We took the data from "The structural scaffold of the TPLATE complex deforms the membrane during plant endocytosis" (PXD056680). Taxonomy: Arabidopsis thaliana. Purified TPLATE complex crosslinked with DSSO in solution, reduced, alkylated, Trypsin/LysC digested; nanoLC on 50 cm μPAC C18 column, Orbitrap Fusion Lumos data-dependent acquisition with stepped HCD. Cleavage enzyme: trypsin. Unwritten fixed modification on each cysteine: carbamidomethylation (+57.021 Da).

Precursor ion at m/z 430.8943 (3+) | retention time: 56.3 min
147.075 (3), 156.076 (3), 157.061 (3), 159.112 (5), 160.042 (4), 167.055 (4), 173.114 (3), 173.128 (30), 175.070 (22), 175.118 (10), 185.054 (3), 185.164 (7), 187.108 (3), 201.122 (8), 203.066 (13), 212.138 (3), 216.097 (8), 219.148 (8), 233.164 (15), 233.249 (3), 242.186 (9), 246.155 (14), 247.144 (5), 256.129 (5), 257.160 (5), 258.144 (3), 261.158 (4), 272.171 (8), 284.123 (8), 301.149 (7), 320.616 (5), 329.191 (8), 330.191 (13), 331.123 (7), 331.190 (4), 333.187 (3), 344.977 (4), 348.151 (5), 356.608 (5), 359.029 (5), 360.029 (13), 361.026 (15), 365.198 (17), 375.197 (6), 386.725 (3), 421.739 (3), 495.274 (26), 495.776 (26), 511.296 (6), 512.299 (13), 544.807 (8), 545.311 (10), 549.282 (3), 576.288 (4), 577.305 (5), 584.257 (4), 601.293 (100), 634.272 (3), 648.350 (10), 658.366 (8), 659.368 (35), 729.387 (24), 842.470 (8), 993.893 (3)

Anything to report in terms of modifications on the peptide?
No modifications to list.

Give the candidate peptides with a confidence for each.
DSVFLKPEEAR (confidence 0.99)

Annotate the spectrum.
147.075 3 ?
156.076 3 ?
157.061 3 ?
159.112 5 internal SV-CO
160.042 4 ?
167.055 4 ?
173.114 3 ?
173.128 30 ?
175.070 22 a2
175.118 10 y1
185.054 3 b2-H2O
185.164 7 ?
187.108 3 internal SV
201.122 8 ?
203.066 13 b2
212.138 3 ?
216.097 8 ?
219.148 8 internal VF-CO
233.164 15 internal FL-CO
233.249 3 ?
242.186 9 internal LK
246.155 14 y2
247.144 5 internal VF
256.129 5 ?
257.160 5 ?
258.144 3 ?
261.158 4 internal FL
272.171 8 ?
284.123 8 b3-H2O
301.149 7 y5 2+
320.616 5 ?
329.191 8 ?
330.191 13 ?
331.123 7 ?
331.190 4 ?
333.187 3 ?
344.977 4 ?
348.151 5 ?
356.608 5 ?
359.029 5 ?
360.029 13 ?
361.026 15 ?
365.198 17 y6 2+
375.197 6 y3
386.725 3 ?
421.739 3 y7 2+
495.274 26 y8 2+
495.776 26 y8 2+ 13C
511.296 6 ?
512.299 13 ?
544.807 8 y9 2+
545.311 10 y9 2+ 13C
549.282 3 ?
576.288 4 ?
577.305 5 ?
584.257 4 ?
601.293 100 y5
634.272 3 ?
648.350 10 ?
658.366 8 ?
659.368 35 ?
729.387 24 y6
842.470 8 y7
993.893 3 ?

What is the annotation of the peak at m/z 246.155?
Assignment for m/z 246.155: y2, i.e. the last 2 residues (AR), charge 1+.

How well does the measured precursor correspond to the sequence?
The mass error is -0.4 ppm, as the calculated m/z is 430.8945.

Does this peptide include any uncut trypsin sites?
Zero.

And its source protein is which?
AT5g35440/MOK9_2 (NOT10, Q93ZI7), residues 700 to 710 (other genes whose proteins hold it: 4).